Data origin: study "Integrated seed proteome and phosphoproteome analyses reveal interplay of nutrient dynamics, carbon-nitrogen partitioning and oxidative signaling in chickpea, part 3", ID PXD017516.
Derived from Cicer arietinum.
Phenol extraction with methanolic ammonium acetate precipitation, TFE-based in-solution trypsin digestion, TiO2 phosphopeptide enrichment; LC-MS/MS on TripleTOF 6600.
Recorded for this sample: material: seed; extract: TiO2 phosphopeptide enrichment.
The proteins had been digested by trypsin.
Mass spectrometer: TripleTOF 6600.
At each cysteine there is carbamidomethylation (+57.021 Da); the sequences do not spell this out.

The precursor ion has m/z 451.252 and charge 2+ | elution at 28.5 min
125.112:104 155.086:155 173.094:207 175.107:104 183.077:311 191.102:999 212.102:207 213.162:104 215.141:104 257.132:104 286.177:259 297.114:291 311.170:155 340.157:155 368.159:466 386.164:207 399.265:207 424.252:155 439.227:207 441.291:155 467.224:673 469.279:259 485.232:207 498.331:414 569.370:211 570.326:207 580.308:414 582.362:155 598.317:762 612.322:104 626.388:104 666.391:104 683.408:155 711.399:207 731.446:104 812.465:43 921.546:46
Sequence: EAGGAVILTA (prob. 95%)
Calculated mass: 900.4916 Da; Cleavages seen: 4 of 9; Neutral mass: 900.489 Da
Fragment matches: y2 = 191.102, b7 = 598.317, b6-H2O = 467.224, b5-H2O = 368.159, y5-H2O = 498.331, b7-H2O = 580.308, b2-H2O = 183.077, b4-H2O = 297.114, y3-H2O = 286.177, y6-H2O = 569.370, a2 = 173.094, b5 = 386.164, y4-H2O = 399.265, b6 = 485.232, a7 = 570.326, b8 = 711.399, y8-H2O = 683.408, y7-H2O = 626.388